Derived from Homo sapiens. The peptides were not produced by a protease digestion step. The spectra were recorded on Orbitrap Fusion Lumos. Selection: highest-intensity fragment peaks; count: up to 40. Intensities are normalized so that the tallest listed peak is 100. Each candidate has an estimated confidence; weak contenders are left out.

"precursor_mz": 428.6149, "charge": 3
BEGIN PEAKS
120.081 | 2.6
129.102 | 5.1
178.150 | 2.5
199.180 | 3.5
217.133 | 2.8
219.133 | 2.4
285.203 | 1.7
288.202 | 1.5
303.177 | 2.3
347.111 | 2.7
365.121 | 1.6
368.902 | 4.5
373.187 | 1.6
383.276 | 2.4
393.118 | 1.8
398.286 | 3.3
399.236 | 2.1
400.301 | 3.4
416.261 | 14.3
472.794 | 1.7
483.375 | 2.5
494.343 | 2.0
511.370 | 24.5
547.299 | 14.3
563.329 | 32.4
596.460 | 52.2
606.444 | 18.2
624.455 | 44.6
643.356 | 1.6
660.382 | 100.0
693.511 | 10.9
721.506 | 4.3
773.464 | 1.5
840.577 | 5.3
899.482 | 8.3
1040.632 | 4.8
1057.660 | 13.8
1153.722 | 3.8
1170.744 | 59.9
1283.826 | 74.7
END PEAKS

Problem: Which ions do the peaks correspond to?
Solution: y5 660.38, p 1283.83, y9 1170.74, a5 596.46, b5 624.46, y4 563.33, b4 511.37, b5-H2O 606.44, y3 416.26, y8 1057.66, a6 693.51, y8-NH3 1040.63, b6 721.51, y9-NH3 1153.72, a2 199.18, internal IRK 398.29, imm F 120.08, a4 483.38, b3 383.28, y3-NH3 399.24, b4-NH3 494.34, internal RK 285.20, y5-NH3 643.36, internal PFQ 373.19, y6 773.46, y2 288.20

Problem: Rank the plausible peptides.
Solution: LIRKLPFQRL, confident